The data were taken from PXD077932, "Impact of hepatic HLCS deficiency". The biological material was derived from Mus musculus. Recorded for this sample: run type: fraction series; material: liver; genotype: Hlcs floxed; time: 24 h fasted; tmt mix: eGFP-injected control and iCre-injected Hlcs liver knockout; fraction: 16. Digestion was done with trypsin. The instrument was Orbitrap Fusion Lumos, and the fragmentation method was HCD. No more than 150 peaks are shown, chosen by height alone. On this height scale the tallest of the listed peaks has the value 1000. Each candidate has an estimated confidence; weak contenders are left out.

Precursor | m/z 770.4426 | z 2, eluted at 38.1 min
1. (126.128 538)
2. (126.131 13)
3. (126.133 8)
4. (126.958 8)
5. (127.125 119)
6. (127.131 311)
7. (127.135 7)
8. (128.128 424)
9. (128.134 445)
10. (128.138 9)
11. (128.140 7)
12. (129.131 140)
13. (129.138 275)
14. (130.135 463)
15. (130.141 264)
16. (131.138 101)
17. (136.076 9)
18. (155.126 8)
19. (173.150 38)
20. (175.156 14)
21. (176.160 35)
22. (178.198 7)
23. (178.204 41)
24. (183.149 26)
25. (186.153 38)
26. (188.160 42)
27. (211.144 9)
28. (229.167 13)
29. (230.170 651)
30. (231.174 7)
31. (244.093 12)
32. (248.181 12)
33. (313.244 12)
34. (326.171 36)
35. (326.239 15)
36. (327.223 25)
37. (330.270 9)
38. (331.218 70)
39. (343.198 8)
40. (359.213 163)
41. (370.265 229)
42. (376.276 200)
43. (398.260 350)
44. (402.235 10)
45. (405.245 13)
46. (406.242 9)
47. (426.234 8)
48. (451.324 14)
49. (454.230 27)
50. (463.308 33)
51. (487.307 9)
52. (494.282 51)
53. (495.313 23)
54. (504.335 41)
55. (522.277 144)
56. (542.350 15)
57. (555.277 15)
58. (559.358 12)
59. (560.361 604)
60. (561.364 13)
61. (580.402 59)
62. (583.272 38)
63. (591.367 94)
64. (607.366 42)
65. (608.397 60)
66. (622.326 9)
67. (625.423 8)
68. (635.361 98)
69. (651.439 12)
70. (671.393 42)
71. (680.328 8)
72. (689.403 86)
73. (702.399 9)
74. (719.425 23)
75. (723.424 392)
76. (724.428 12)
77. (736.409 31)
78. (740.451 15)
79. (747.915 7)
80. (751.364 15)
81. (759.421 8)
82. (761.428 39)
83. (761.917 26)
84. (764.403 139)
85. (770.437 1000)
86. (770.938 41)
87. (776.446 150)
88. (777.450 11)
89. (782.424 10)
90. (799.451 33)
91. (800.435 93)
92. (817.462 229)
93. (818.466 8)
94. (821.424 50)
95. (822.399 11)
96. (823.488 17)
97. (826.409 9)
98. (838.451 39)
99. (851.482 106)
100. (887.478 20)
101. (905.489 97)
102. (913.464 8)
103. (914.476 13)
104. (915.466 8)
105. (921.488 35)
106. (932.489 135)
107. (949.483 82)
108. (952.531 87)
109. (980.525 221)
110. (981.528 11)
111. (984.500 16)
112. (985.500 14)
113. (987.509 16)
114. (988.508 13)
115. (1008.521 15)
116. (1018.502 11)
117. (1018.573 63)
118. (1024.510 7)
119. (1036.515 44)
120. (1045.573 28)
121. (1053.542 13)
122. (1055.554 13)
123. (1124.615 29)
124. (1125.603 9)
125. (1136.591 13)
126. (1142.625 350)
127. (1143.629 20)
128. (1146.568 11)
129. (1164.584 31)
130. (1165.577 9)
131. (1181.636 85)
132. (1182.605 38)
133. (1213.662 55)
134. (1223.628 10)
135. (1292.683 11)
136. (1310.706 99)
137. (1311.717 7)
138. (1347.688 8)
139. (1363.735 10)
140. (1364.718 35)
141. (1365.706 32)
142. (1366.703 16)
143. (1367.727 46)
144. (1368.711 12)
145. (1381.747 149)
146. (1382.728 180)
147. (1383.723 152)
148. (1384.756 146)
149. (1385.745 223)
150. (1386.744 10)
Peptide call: (+229.16)-PAPIDQEPSK(+229.16)
Confidence: very strong
PTMs: a TMT 6/10/11-plex tag on the N-terminus and a TMT 6/10/11-plex tag on K10 | Elemental formula: C63[13C]8H116N14[15N]2O21 | Mass error: -0.2 ppm | Bond coverage: 9 of 9 | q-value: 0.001 | Source protein: Serine--tRNA ligase, cytoplasmic (Sars1, P26638) | Protein positions: 473-482 | Stretches of unproven order: none
Fragment annotation: 126.128 reporter ion; 126.131 reporter ion; 126.133 reporter ion; 127.125 reporter ion; 127.131 reporter ion; 127.135 reporter ion; 128.128 reporter ion; 128.134 reporter ion; 128.138 reporter ion; 128.140 reporter ion; 129.131 reporter ion; 129.138 reporter ion; 130.135 reporter ion; 130.141 reporter ion; 131.138 reporter ion; 183.149 int PI-CO; 211.144 int PI; 230.170 tag ion; 231.174 tag ion+i; 244.093 int DQ; 326.171 int PID; 327.223 b1; 370.265 a2; 376.276 y1; 398.260 b2; 454.230 int PIDQ; 463.308 y2; 495.313 b3; 542.350 y3-H2O; 560.361 y3; 561.364 y3+i; 580.402 a4; 583.272 int PIDQE; 608.397 b4; 671.393 y4-H2O; 680.328 int PIDQEP; 689.403 y4; 723.424 b5; 724.428 b5+i; 799.451 y5-H2O; 800.435 y5-NH3; 817.462 y5; 818.466 y5+i; 823.488 a6; 851.482 b6; 914.476 y6-H2O; 915.466 y6-NH3; 932.489 y6; 952.531 a7; 980.525 b7; 981.528 b7+i; 1045.573 y7; 1124.615 y8-H2O; 1125.603 y8-NH3; 1142.625 y8; 1143.629 y8+i; 1213.662 y9